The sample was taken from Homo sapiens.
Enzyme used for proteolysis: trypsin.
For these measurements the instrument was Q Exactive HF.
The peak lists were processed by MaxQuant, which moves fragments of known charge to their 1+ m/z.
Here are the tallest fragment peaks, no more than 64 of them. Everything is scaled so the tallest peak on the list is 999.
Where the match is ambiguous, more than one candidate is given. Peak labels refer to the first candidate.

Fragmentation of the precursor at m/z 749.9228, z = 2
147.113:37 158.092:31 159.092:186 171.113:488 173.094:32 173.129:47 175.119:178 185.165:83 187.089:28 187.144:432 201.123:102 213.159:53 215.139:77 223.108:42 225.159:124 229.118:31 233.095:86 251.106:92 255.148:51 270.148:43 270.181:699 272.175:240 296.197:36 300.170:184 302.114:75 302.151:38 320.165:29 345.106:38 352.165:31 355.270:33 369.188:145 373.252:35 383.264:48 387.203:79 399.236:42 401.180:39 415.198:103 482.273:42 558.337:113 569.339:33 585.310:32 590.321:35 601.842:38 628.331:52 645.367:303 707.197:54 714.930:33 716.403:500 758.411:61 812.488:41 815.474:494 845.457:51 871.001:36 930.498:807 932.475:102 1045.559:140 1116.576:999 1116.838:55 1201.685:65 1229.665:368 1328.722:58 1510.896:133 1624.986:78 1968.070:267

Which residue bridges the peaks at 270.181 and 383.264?
The residue matching the gap of 113.083 is leucine or isoleucine (L/I), residue mass 113.084.

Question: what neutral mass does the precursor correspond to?
From (m/z − 1.00728) × 2 we get 1497.831 Da.

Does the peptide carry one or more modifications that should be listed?
None to report.

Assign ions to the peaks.
y1	175.119
y3	373.252
y5	558.337
y6	645.367
y7	716.403
y8	815.474
y9	930.498
y10	1116.576
y11	1229.665
y12	1328.722
b2	171.113
b3	270.181
b4	383.264
b5	569.339
y1-NH3	158.092
y8-H2O++	399.236
a4	355.270
int. VL-CO	185.165
int. VL	213.159
int. LW-CO	272.175
int. LW	300.170
int. WD	302.114
int. WDV	401.180
int. LWD	415.198
immonium W	159.092

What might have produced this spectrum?
1. AVVLWDVASGQVVR: 0.99

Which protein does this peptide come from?
WD repeat domain-containing protein 83 (WDR83, Q9BRX9), residues 90 to 103.

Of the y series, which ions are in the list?
y1, y3, y5, y6, y7, y8, y9, y10, y11 and y12.

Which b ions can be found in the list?
b2, b3, b4 and b5.

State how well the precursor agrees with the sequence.
Taking 749.9225 as the calculated m/z, the error equals +0.5 ppm.